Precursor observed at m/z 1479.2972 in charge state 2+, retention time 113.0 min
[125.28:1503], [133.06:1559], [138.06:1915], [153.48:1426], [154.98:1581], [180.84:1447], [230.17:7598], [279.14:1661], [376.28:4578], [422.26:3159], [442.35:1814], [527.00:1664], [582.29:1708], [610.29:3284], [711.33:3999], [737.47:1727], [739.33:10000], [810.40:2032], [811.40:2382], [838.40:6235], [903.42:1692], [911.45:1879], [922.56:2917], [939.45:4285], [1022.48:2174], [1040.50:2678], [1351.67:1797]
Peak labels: y1 +K(tmt) = 376.28, y4 +TLF = 737.47, y7 +GGA = 922.56, b3 +(tmt)-GYC(cam) = 610.29, b4 +E = 739.33, b5 +V = 838.40, b6 +T = 939.45, b7 +T = 1040.50, b10 +PTL = 1351.67, b7-H2O = 1022.48, a2 = 422.26, a3 = 582.29, a4 = 711.33, a5 = 810.40, a6 = 911.45, cleaved tag = 230.17
Assignment: (tmt)-GYC(cam)EVTTPTLVQTQVEGGATLFK(tmt)
P(correct): 90%
Mods: a TMT 6/10/11-plex tag on the N-terminus, carbamidomethylation on C3 and a TMT 6/10/11-plex tag on K23; Molecular formula: C126[13C]8H215N29[15N]2O41S; Error: +6.0 ppm; Intensity explained: 76%; Cleavages seen: 9 of 22; Protein: Asparagine--tRNA ligase, cytoplasmic (Nars1, Q8BP47); Residues: 275-297; Organism: Mus musculus; Order not fixed by the main ion series: G1-C3, P8-L10, V11-E16, G17-A19, T20-F22

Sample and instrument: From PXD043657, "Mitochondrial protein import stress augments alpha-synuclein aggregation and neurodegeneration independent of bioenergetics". Taxon: Mus musculus. Sample conditions: material: spinal cord, Triton X-100 insoluble fraction; extract: 0.5% Triton X-100 insoluble fraction. enzyme=trypsin. Acquisition instrument: Orbitrap Fusion Lumos.